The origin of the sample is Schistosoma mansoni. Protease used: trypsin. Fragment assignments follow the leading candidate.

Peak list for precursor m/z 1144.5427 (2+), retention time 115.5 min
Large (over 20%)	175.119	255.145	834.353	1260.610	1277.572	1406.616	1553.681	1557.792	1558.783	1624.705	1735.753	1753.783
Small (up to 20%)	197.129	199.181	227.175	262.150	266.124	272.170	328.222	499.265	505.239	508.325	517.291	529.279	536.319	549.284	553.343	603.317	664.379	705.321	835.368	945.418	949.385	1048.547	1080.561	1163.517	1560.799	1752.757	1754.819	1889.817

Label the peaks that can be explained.
175.119 y1+ | 199.181 a2+ | 227.175 b2+ | 262.150 y2+ | 266.124 int HQ | 328.222 b3+ | 505.239 y4+ | 508.325 a5+ | 536.319 b5+ | 664.379 b6+ | 705.321 y6+ | 834.353 y7+ | 945.418 y16++ | 949.385 y8+ | 1163.517 y10+ | 1277.572 y11+ | 1406.616 y12+ | 1553.681 y13+ | 1624.705 y14+ | 1735.753 y15-NH3+ | 1752.757 y15+ | 1889.817 y16+

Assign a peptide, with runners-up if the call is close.
LITAHQAFENTLDEAENESR
Match confidence: secure, 99%

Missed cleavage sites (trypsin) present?
None.

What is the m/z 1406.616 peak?
m/z 1406.616 corresponds to y12+, i.e. the last 12 residues (ENTLDEAENESR), charge 1+.

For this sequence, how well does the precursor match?
The theoretical value, m/z 1144.5431, yields a relative error of -0.4 ppm.

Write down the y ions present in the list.
y1, y2, y4, y6, y7, y8, y10, y11, y12, y13, y14, y15 and y16.